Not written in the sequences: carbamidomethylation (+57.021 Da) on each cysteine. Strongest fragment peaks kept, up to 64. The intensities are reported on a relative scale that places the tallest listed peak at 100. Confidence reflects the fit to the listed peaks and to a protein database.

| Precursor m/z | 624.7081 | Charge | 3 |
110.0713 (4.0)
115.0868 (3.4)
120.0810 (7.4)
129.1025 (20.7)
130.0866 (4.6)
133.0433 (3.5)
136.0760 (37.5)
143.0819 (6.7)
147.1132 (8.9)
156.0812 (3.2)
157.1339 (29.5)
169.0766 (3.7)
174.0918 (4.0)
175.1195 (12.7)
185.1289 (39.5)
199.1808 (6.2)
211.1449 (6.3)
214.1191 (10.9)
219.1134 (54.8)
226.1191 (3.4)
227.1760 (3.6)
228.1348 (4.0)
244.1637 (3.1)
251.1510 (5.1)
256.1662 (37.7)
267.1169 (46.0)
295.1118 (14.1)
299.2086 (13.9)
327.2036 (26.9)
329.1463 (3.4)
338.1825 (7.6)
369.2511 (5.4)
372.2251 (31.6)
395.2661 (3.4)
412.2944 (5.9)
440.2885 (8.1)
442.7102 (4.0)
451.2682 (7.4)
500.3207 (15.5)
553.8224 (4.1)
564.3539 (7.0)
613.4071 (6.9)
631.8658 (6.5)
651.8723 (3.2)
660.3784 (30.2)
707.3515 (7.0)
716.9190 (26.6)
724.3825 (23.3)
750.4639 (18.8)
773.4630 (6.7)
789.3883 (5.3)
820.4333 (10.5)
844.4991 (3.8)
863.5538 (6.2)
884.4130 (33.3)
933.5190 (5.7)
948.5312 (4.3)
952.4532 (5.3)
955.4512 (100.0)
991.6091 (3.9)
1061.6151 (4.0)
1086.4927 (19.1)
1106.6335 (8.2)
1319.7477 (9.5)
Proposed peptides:
- LAAAILGGVDQIHIKPGAK, 0.99
Modified residues: none
Elemental formula: C85H146N24O23
Mass error: +1.7 ppm
Explained intensity: 46%
Cleavages seen: 14 of 18
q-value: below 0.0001
Taxon: Homo sapiens
Interpreted peaks: 147.1132 is y1 +K | 372.2251 is y4 +PGA | 500.3207 is y5 +K | 613.4071 is y6 +I | 750.4639 is y7 +H | 863.5538 is y8 +I | 991.6091 is y9 +Q | 1106.6335 is y10 +D | 553.8224 is y10^2 | 631.8658 is y12^2 +GV | 1319.7477 is y13 +G | 660.3784 is y13^2 | 716.9190 is y14^2 +L | 773.4630 is y15^2 +I | 844.4991 is y17^2 +AA | 185.1289 is b2 +LA | 256.1662 is b3 +A | 327.2036 is b4 +A | 440.2885 is b5 +I | 129.1025 is y1-H2O | 130.0866 is y1-NH3 | 157.1339 is a2 | 299.2086 is a4 | 412.2944 is a5 | 214.1191 is internal AAA | 226.1191 is internal PGA | 228.1348 is internal LGG | 329.1463 is internal GGVD | 369.2511 is internal AAIL | 110.0713 is imm(H)

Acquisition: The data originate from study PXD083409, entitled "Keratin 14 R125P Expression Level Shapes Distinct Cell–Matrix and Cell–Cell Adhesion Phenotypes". The sample analysed here came from Homo sapiens. Experimental condition: material: integrin adhesion complexes from keratinocytes; time: 72 h culture; extract: DTBP-crosslinked integrin adhesion complex isolation, in-gel trypsin digestion. Proteins were digested with trypsin. For these measurements the instrument was Q Exactive HF.